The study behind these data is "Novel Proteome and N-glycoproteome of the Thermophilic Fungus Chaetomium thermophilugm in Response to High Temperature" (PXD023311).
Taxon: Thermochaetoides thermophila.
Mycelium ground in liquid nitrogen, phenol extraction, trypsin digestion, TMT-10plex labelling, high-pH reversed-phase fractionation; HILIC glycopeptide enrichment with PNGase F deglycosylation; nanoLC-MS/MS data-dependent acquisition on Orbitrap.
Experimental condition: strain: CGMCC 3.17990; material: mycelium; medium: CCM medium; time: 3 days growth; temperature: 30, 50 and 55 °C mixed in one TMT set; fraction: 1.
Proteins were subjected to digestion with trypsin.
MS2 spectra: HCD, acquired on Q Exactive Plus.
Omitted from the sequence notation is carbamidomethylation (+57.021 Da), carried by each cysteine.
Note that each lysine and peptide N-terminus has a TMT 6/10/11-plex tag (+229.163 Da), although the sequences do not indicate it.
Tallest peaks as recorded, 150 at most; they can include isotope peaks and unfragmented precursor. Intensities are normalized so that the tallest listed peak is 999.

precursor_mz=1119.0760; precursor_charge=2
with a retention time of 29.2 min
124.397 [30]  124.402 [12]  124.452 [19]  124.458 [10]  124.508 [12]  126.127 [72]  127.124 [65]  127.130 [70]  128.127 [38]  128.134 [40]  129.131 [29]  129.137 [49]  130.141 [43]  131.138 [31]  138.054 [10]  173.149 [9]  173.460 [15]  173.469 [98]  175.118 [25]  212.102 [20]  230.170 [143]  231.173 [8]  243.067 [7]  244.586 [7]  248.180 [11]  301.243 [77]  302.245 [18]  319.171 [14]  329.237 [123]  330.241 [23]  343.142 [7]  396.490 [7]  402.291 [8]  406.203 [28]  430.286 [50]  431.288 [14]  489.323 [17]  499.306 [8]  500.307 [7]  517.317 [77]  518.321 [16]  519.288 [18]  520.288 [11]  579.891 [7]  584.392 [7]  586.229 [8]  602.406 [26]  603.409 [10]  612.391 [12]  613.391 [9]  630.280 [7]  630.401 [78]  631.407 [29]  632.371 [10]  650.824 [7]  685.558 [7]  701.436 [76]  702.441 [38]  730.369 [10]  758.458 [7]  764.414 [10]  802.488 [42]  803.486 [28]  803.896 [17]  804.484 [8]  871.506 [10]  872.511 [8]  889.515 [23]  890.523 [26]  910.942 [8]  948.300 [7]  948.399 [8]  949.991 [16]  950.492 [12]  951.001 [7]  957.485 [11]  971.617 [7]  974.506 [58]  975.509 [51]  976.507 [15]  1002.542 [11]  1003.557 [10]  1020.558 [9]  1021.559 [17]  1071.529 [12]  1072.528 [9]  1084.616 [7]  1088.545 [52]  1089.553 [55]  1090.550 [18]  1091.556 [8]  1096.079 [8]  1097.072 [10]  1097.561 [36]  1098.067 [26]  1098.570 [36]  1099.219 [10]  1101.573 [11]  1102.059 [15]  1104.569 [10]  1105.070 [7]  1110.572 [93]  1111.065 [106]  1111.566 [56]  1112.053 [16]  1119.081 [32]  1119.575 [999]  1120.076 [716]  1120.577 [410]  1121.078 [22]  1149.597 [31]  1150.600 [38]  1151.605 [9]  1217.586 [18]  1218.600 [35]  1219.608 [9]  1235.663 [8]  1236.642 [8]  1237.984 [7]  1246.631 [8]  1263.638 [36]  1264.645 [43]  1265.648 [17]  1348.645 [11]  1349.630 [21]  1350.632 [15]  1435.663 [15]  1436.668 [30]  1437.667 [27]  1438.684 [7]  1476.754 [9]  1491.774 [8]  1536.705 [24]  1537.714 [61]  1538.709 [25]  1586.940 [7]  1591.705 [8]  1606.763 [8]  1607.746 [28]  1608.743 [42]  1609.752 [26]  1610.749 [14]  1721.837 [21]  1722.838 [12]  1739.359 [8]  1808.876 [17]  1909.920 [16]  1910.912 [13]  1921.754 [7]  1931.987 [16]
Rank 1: VTSLATSMENPNMLLSGSR, 0.99
PTMs: only the fixed ones | Calculated monoisotopic mass: 2236.1394 Da | Explained intensity: 44% | Bond coverage: 15 of 18 | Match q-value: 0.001 | Protein: Putative guanine nucleotide-binding protein (CTHT_0047160, G0S9U0) | Protein positions: 18-36 | Residues the ladder does not order: P11-M13, G17-S18
What each peak is: 175.118 = y1, 319.171 = y3, 406.203 = y4, 519.288 = y5, 632.371 = y6, 974.506 = y9, 1088.545 = y10, 1217.586 = y11, 1348.645 = y12, 1435.663 = y13, 1536.705 = y14, 1607.746 = y15, 329.237 = b1, 430.286 = b2, 517.317 = b3, 630.401 = b4, 701.436 = b5, 802.488 = b6, 889.515 = b7, 1020.558 = b8, 1149.597 = b9, 1263.638 = b10, 957.485 = y9-NH3, 1071.529 = y10-NH3, 499.306 = b3-H2O, 612.391 = b4-H2O, 871.506 = b7-H2O, 1002.542 = b8-H2O, 301.243 = a1, 402.291 = a2, 489.323 = a3, 602.406 = a4, 1110.572 = precursor-NH3++, 212.102 = NP internal, 343.142 = PNM internal, 230.170 = cleaved tag, 126.127 = reporter, 127.124 = reporter, 127.130 = reporter, 128.127 = reporter, 128.134 = reporter, 129.131 = reporter, 129.137 = reporter, 130.141 = reporter, 131.138 = reporter, 231.173 = cleaved tag M+1, 302.245 = a1 M+1, 330.241 = b1 M+1, 431.288 = b2 M+1, 518.321 = b3 M+1, 520.288 = y5 M+1, 603.409 = a4 M+1, 613.391 = b4-H2O M+1, 631.407 = b4 M+1, 702.441 = b5 M+1, 803.486 = b6 M+1, 804.484 = b6 M+2, 872.511 = b7-H2O M+1, 890.523 = b7 M+1, 975.509 = y9 M+1, 976.507 = y9 M+2, 1072.528 = y10-NH3 M+1, 1089.553 = y10 M+1, 1090.550 = y10 M+2, 1091.556 = y10 M+3, 1111.065 = precursor-NH3++ M+1, 1111.566 = precursor-NH3++ M+2, 1150.600 = b9 M+1, 1151.605 = b9 M+2, 1264.645 = b10 M+1, 1265.648 = b10 M+2, 1608.743 = y15 M+1, 1609.752 = y15 M+2, 1610.749 = y15 M+3